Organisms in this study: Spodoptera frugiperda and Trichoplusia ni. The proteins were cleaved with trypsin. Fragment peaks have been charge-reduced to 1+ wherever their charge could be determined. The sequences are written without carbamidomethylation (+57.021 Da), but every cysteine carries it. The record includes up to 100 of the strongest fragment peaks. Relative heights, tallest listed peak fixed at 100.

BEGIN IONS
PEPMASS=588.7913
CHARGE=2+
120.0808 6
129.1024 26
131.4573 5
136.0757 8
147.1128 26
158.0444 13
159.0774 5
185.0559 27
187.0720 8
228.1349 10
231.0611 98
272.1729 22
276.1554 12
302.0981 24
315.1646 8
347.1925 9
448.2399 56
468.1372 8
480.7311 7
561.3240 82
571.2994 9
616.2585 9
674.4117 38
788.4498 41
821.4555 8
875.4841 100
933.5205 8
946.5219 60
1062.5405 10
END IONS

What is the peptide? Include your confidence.
N(deam)DASNIITAEK, probable

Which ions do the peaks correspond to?
129.1024 = y1-H2O | 147.1128 = y1 | 159.0774 = AS internal | 187.0720 = DA internal | 228.1349 = NI internal | 231.0611 = b2 | 276.1554 = y2 | 302.0981 = b3 | 315.1646 = SNI internal | 347.1925 = y3 | 448.2399 = y4 | 561.3240 = y5 | 616.2585 = b6 | 674.4117 = y6 | 788.4498 = y7 | 875.4841 = y8 | 946.5219 = y9

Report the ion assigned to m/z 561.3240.
The m/z 561.3240 peak is y5, meaning the last 5 residues (ITAEK), charge 1+.

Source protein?
Brefeldin A-inhibited guanine nucleotide-exchange protein 1 isoform X1 (LOC118272918, A0A2H1V359, Spodoptera frugiperda), residues 70 to 80; the same sequence is also encoded elsewhere (other genes: 2).

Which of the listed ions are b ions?
b2, b3 and b6.

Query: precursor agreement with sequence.
The m/z should be 588.7908 in theory, so the error is +0.9 ppm.